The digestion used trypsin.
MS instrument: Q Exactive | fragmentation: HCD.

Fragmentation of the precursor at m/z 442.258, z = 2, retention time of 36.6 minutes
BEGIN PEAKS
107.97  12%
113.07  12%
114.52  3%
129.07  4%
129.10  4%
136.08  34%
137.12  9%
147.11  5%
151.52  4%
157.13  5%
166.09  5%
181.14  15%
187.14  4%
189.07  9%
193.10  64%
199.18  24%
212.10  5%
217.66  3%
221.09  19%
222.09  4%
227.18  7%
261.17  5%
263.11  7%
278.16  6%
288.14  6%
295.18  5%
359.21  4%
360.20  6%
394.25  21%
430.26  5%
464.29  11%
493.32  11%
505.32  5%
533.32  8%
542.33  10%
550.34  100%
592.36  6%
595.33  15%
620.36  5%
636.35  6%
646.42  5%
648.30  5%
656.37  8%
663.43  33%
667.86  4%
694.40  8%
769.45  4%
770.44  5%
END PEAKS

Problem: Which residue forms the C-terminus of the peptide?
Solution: Residue: arginine (R).

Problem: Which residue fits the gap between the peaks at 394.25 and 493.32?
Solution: Gap: 99.07 | Match: valine (V) | Residue mass: 99.07

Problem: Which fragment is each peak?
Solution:
y1+ +R(+6.02)	181.14
y2+ +N	295.18
y3+ +V	394.25
y4+ +V	493.32
y5+ +G	550.34
y6+ +I	663.43
b2+ +GY	221.09
y2-NH3+	278.16
y5-NH3+	533.32
a2+	193.10
imm(Y)	136.08

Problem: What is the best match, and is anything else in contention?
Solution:
1. GYIGVVNR(+6.02) (prob. 0.99)

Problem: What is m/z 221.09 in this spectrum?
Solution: m/z 221.09 represents b2+, namely the first 2 residues (GY), charge 1+.

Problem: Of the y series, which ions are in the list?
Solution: y1, y2, y3, y4, y5 and y6.

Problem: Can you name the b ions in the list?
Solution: b2.